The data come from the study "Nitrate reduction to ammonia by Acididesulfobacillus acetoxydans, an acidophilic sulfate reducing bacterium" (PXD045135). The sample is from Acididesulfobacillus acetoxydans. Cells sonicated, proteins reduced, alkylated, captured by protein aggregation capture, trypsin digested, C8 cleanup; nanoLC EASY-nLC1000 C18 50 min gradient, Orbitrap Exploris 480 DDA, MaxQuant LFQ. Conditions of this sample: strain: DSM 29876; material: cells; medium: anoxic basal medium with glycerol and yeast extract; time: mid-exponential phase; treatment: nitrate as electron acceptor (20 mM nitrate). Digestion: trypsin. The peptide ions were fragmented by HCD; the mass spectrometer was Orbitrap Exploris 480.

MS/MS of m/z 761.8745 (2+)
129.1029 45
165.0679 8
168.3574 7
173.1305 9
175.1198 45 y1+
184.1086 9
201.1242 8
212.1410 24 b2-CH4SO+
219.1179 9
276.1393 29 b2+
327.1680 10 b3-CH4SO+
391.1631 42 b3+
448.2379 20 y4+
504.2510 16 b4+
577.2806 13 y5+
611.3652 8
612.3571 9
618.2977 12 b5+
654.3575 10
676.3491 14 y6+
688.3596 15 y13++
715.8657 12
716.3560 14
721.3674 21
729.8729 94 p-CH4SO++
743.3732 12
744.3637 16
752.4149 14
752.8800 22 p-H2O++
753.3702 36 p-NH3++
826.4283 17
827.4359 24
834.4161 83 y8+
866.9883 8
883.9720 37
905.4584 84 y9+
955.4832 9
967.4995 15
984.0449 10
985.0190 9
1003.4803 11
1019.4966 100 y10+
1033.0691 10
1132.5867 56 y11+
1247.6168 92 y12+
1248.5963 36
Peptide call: M(+15.99)KDLNAASVEAAMR - 99%
Modifications: oxidation on M1; Formula: C61H107N19O22S2; Monoisotopic mass: 1521.7279 Da; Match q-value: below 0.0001; Species: Acididesulfobacillus acetoxydans; Neutral mass: 1521.734 Da; Residues the ladder does not order: A7-S8, A11-M13